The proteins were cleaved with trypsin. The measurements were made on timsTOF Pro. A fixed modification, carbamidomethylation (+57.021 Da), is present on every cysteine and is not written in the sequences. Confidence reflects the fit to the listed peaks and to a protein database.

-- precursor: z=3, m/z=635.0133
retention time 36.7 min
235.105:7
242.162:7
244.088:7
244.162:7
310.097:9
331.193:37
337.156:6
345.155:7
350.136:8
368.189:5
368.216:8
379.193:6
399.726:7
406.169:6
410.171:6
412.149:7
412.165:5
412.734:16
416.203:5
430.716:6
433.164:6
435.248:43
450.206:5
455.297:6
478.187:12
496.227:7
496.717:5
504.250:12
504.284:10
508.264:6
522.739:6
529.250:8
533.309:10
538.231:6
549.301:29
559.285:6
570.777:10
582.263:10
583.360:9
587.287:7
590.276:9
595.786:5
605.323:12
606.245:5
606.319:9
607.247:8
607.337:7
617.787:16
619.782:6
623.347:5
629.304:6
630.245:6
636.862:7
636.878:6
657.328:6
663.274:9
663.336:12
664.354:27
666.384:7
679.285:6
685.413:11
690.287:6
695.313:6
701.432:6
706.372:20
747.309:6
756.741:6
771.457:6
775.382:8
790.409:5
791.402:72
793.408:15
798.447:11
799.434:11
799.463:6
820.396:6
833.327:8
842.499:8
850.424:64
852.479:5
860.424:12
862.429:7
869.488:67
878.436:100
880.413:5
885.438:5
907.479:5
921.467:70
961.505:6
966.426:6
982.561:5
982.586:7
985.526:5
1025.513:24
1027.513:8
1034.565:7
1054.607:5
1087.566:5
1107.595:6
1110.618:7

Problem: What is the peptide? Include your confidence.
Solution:
1) KIVNQTNALAGSTTESLR [very high]

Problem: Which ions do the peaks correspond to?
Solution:
921.467 → y9
869.488 → b8
850.424 → y8
435.248 → b8(2+)
706.372 → y6
793.408 → y7
605.323 → y5
798.447 → b7
504.284 → y4
583.360 → b5
775.382 → y7-18
1034.565 → y10
666.384 → b6-18
399.726 → b7(2+)
1110.618 → b11
455.297 → b4
982.561 → b9
1087.566 → y11-18

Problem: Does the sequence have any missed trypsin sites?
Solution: 1 altogether: after K1.

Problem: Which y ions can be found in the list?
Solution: y4, y5, y6, y7, y8, y9 and y10.

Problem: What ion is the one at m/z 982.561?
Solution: That peak, m/z 982.561, is b9: the first 9 residues (KIVNQTNAL), charge 1+.

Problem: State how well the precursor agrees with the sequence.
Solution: Theoretical m/z = 635.0130, thus error = +0.5 ppm.